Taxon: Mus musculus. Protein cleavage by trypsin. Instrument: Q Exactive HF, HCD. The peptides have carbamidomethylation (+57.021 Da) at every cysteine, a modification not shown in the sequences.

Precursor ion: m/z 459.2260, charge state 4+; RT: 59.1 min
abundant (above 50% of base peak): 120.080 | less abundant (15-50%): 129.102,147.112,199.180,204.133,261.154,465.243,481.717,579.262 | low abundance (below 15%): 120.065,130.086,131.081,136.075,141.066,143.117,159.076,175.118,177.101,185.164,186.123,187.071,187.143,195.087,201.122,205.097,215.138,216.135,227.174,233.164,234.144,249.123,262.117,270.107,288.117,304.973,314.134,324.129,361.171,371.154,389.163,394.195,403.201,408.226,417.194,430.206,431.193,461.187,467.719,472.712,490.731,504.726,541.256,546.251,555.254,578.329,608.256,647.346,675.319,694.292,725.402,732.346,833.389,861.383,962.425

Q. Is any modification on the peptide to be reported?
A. Nope.

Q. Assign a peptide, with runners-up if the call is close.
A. TGETIHGHEFFIGFGGK
Est. probability: 99%

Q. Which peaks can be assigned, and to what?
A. {"120.080": "imm F", "129.102": "y1-H2O", "130.086": "y1-NH3", "131.081": "y3++", "141.066": "b2-H2O", "147.112": "y1", "159.076": "b2", "177.101": "GF-CO internal", "186.123": "y2-H2O", "187.071": "GE internal", "187.143": "TI-CO internal", "195.087": "HG internal", "204.133": "y2", "205.097": "GF internal", "215.138": "TI internal", "261.154": "y3", "262.117": "GFG internal", "270.107": "b3-H2O", "288.117": "b3", "324.129": "GHE internal", "361.171": "a4", "371.154": "b4-H2O", "389.163": "b4", "408.226": "y4", "417.194": "b8++", "461.187": "HGHE internal", "465.243": "y5", "472.712": "b9-H2O++", "481.717": "b9++", "546.251": "b10-H2O++", "555.254": "b10++", "578.329": "y6", "725.402": "y7", "833.389": "b8", "962.425": "b9"}

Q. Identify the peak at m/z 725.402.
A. The peak at m/z 725.402 comes from y7, that is, the last 7 residues (FIGFGGK), charge 1+.

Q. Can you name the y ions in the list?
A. y1, y2, y3, y4, y5, y6 and y7.